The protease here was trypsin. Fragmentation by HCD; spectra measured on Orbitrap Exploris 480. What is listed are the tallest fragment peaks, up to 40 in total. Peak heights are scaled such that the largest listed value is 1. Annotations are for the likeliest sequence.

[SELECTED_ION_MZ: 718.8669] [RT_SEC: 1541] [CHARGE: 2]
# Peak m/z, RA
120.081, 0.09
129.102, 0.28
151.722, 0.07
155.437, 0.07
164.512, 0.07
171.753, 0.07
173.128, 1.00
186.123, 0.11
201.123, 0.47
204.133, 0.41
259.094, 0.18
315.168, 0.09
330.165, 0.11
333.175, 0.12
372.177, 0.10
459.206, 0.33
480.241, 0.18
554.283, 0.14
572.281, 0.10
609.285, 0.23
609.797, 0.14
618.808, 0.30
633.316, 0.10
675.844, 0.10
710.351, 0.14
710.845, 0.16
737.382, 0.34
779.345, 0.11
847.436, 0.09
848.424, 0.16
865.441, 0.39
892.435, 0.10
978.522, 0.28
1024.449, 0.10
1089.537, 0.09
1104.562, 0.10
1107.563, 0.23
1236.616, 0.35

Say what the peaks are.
[(204.133, "y2"), (333.175, "y3"), (480.241, "y4"), (609.285, "y5"), (737.382, "y6"), (865.441, "y7"), (978.522, "y8"), (1107.563, "y9"), (554.283, "y9²⁺"), (1236.616, "y10"), (618.808, "y10²⁺"), (201.123, "b2"), (330.165, "b3"), (459.206, "b4"), (572.281, "b5"), (1104.562, "b9"), (129.102, "y1-H2O"), (186.123, "y2-H2O"), (315.168, "y3-H2O"), (847.436, "y7-H2O"), (848.424, "y7-NH3"), (1089.537, "y9-H2O"), (609.797, "y10-H2O²⁺"), (173.128, "a2"), (710.351, "precursor-NH3²⁺"), (259.094, "int(EE)"), (372.177, "int(LEE)"), (120.081, "Imm-F")]

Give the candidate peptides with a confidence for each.
SLEEIQKEFEGK (prob. 99%)

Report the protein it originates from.
Tryptophan--tRNA ligase (trpS, A0A4V1GMD9), residues 258 to 269.

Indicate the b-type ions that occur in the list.
b2, b3, b4, b5 and b9.

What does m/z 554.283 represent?
The ion at m/z 554.283 is y9²⁺, corresponding to the last 9 residues (EIQKEFEGK), charge 2+.

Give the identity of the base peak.
The annotation at m/z 173.128 is a2, which stands for the first 2 residues (SL), charge 1+, minus CO.